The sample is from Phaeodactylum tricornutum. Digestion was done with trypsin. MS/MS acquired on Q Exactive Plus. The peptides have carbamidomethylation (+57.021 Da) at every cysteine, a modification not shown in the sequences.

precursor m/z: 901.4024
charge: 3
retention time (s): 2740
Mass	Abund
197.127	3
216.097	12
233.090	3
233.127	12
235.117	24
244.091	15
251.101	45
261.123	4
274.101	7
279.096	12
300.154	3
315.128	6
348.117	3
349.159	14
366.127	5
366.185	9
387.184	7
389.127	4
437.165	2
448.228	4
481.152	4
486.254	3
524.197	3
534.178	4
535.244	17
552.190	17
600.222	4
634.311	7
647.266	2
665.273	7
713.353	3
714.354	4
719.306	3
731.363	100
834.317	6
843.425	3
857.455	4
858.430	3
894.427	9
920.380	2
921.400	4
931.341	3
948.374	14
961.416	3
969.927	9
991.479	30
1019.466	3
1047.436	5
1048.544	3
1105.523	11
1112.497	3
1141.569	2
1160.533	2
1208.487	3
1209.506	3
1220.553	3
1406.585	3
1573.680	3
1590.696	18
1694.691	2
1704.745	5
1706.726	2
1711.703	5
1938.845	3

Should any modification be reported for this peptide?
No, there is none to report.

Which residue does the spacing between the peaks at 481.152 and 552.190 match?
Here the gap is 71.038, a match for alanine (A) with its residue mass of 71.037.

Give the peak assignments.
535.244	y5
634.311	y6
731.363	y7
366.185	y7²⁺
894.427	y8
991.479	y9
1105.523	y10
1220.553	y11
1590.696	y15
1704.745	y16
921.400	y17²⁺
1938.845	y18
969.927	y18²⁺
1019.466	y19²⁺
279.096	b2
366.127	b3
481.152	b4
552.190	b5
665.273	b6
1112.497	b10
1711.703	b16
713.353	y7-H2O
1573.680	y15-NH3
961.416	y18-NH3²⁺
348.117	b3-H2O
534.178	b5-H2O
647.266	b6-H2O
1694.691	b16-NH3
251.101	a2
524.197	a5
197.127	VP internal
233.127	PY-CO internal
235.117	PH internal
261.123	PY internal
274.101	SDA internal
300.154	DAI internal
349.159	PHN internal
387.184	SDAI internal
389.127	SGED internal
437.165	YSDA internal
448.228	VPHN internal
600.222	PSGEDN internal

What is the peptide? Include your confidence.
DYSDAIVPHNPSGEDNPYPVGSSER (prob. 99%)

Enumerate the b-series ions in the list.
b2, b3, b4, b5, b6, b10 and b16.

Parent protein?
Uncharacterized protein (PHATRDRAFT_45689, B7FYJ4), residues 264 to 288.

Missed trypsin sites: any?
Zero.

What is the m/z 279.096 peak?
At m/z 279.096 the ion is b2, which denotes the first 2 residues (DY), charge 1+.